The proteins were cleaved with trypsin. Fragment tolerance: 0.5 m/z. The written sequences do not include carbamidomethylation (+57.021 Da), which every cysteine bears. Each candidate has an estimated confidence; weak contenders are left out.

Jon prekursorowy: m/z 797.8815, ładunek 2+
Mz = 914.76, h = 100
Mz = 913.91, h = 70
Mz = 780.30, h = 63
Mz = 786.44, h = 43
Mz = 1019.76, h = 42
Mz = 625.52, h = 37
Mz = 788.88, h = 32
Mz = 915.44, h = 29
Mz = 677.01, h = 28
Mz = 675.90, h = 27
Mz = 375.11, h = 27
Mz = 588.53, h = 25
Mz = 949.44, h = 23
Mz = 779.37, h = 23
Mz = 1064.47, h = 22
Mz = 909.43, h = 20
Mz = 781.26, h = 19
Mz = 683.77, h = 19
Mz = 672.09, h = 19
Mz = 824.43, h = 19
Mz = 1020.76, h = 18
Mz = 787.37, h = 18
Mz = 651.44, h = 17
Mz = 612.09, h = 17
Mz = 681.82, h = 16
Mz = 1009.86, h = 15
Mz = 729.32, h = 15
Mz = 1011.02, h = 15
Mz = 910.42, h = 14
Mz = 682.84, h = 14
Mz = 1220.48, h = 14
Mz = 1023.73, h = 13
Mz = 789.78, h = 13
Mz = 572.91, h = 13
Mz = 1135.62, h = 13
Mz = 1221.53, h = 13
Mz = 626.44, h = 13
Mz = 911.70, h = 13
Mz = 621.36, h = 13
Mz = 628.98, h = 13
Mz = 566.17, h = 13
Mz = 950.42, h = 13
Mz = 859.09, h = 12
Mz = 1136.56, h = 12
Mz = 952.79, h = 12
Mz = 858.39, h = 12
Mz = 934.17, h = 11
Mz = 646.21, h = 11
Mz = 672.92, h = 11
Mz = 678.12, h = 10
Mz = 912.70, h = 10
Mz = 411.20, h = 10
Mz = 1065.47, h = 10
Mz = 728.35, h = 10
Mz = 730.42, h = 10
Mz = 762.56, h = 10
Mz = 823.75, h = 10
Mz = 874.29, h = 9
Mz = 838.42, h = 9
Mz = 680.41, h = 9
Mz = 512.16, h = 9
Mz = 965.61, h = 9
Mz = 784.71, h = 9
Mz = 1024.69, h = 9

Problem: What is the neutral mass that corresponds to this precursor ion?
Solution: Neutral mass = 2 × (m/z − 1.00728) = 1593.748 Da.

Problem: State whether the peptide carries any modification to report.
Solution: No, there is none to report.

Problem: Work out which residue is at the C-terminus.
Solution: Arginine, written R.

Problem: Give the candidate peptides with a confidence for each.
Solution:
1. MLSQADYGGPTVAER	99%

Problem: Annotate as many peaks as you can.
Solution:
y3: 375.11
y7: 729.32
y8: 786.44
y9: 949.44
y10: 1064.47
y11: 1135.62
y13^2: 675.90
b6: 646.21
b12: 1220.48
prec-H2O^2: 788.88
y8 13C: 787.37
y9 13C: 950.42
y10 13C: 1065.47
y11 13C: 1136.56
b12 13C: 1221.53

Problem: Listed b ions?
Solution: b6 and b12.

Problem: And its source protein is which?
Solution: THO complex subunit 2 (CHLRE_12g507700v5, A0A2K3D2S9), residues 1457 to 1471.